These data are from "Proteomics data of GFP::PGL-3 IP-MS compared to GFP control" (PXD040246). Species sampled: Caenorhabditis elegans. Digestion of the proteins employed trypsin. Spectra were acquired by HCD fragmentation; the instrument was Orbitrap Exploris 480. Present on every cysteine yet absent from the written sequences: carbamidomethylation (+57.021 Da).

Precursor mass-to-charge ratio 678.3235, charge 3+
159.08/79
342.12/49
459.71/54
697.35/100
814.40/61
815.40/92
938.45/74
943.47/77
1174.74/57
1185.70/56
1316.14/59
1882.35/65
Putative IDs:
1. ASTENHPPQQQQQQQQR: probable, 90%
Modifications: none; Molecular formula: C81H129N31O31; Theoretical neutral mass: 2031.9471 Da; Error: +0.8 ppm; Explained intensity: 50%; Bonds covered: 4 of 16; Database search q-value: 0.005; Protein match: GYF domain-containing protein gyf-1 (gyf-1, Q09237); Location: 384-400; Measured neutral mass: 2031.949 Da
Identified fragments:
815.40 y6
943.47 y7
697.35 y11 2+
159.08 b2
814.40 y13-NH3 2+